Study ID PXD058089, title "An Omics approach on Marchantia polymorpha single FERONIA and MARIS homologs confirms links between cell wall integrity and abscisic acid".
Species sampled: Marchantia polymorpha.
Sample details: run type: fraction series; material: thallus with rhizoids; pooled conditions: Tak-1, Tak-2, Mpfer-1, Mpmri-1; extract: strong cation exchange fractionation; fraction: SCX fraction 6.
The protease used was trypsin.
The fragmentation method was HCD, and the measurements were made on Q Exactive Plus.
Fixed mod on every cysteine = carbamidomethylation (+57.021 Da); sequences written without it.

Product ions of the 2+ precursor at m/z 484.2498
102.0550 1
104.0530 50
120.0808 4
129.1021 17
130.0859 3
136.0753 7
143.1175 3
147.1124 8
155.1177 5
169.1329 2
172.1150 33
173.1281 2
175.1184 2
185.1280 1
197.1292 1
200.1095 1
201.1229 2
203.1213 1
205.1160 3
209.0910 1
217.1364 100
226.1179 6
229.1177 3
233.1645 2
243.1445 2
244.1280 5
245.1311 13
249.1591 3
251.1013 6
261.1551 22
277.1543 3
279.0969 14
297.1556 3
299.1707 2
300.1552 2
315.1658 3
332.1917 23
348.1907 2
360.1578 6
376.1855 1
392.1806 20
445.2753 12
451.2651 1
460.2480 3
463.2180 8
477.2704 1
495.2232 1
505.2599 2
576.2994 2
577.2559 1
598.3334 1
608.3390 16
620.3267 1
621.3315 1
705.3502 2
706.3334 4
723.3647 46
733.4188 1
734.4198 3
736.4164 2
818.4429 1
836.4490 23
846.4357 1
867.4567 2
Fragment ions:
y1	147.1124
y2	261.1551
y3	332.1917
y4	445.2753
y5	608.3390
y6	723.3647
y7	836.4490
b2	245.1311
b3	360.1578
y1-H2O	129.1021
y1-NH3	130.0859
y2-H2O	243.1445
y2-NH3	244.1280
y3-NH3	315.1658
y6-H2O	705.3502
y6-NH3	706.3334
y7-H2O	818.4429
a2	217.1364
int. LA	185.1280
int. LD-CO	201.1229
int. LD	229.1177
int. YL-CO	249.1591
int. DY-CO	251.1013
int. YL	277.1543
int. DY	279.0969
int. LAN	299.1707
int. YLA	348.1907
int. LDY	392.1806
int. DYLA	463.2180
imm M	104.0530
imm Y	136.0753
Candidates, best first:
#1 MLDYLANK [99%]
Modifications: none | Monoisotopic mass: 966.4845 Da | Error: +0.6 ppm | Matched intensity: 82% | Backbone bonds with an ion: 7 of 7 | Measured neutral mass: 966.485 Da | Residues whose order the peaks leave open: none